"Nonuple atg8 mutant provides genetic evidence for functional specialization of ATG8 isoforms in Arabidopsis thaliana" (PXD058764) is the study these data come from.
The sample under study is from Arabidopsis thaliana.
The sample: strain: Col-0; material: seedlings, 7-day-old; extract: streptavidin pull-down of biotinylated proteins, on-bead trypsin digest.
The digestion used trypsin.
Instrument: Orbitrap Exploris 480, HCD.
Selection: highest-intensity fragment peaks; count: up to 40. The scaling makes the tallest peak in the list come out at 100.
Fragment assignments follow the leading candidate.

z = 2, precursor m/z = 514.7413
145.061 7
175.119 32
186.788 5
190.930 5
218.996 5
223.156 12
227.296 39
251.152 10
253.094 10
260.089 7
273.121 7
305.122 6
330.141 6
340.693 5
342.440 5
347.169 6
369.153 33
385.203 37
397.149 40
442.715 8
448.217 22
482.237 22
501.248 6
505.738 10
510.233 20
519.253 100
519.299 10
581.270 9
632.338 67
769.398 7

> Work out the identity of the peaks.
ion	m/z
b2	145.061
y1	175.119
internal-HL-28	223.156
internal-HL	251.152
internal-DH	253.094
b3	260.089
y2-17	273.121
y3-17	330.141
y3	347.169
a4	369.153
y7^2	385.203
b4	397.149
y8^2	442.715
y4	448.217
a5	482.237
y5-18	501.248
p-18^2	505.738
b5	510.233
y5	519.253
b6	581.270
y6	632.338
y7	769.398

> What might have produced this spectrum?
SGDHLATGDR - 99%